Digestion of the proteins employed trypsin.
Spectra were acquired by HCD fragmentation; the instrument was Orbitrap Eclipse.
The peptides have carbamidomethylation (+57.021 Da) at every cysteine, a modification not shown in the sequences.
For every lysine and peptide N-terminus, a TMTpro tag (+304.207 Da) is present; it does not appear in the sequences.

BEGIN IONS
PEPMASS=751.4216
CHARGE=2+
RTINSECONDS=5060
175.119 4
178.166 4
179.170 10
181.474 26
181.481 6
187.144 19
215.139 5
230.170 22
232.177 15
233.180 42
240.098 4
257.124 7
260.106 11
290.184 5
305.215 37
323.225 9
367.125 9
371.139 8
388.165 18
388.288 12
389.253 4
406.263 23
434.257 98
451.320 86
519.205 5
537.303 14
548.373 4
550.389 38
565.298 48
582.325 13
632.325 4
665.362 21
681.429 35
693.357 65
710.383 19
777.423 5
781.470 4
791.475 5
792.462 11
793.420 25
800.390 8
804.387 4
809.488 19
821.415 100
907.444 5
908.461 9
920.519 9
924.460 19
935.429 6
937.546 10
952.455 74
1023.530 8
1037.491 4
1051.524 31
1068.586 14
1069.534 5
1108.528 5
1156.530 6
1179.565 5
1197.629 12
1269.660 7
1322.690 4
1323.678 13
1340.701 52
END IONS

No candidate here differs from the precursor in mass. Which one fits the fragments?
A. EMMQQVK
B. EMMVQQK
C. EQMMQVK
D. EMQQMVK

D
The matched b and y ions number 8 for A, 6 for B, 8 for C and 12 for D.

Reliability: 99%
What each peak is: 451.320 [y1], 550.389 [y2], 681.429 [y3], 809.488 [y4], 937.546 [y5], 1068.586 [y6], 434.257 [b1], 565.298 [b2], 693.357 [b3], 821.415 [b4], 952.455 [b5], 1051.524 [b6], 791.475 [y4-H2O], 792.462 [y4-NH3], 920.519 [y5-NH3], 804.387 [b4-NH3], 935.429 [b5-NH3], 406.263 [a1], 537.303 [a2], 665.362 [a3], 793.420 [a4], 924.460 [a5], 1023.530 [a6], 257.124 [QQ internal], 260.106 [MQ internal], 388.165 [MQQ internal], 519.205 [MQQM internal], 305.215 [whole tag]